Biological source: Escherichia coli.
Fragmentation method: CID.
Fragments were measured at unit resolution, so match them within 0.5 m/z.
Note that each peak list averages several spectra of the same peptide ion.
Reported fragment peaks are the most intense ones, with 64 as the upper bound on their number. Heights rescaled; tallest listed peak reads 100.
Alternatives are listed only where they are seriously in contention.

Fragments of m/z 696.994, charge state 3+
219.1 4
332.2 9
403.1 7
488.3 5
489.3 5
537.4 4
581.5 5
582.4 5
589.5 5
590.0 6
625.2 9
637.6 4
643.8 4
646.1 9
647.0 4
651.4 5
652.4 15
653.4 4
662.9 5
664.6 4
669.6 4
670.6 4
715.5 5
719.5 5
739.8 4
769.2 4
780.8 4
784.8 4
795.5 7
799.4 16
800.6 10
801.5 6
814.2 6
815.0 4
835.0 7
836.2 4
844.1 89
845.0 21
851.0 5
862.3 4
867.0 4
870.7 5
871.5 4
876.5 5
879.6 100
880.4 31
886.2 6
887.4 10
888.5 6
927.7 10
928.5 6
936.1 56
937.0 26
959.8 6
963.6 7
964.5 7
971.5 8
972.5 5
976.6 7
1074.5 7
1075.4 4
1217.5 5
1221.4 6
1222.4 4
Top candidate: M(ox)ALAPC(cam)HAFFQFYVADGK
Probability correct: 0.99
Modifications: oxidation on M1 and carbamidomethylation on C6
Explained intensity: 56%
Source protein: Thymidylate synthase (thyA, P0A884)
Residues the ladder does not order: H7-F9, F10-Q11, V14-K18
Fragment assignments:
  219.1 b2
  332.2 b3
  403.1 b4
  489.3 y5
  646.1 b11++
  652.4 y6
  653.4 y6 iso1
  715.5 y12++
  719.5 b12++
  795.5 y13++
  799.4 y7
  800.6 y7 iso1
  844.1 y14++
  879.6 y15++
  927.7 y8 or y16-NH3++
  936.1 y16++
  971.5 y17++
  1074.5 y9
  1075.4 y9 iso1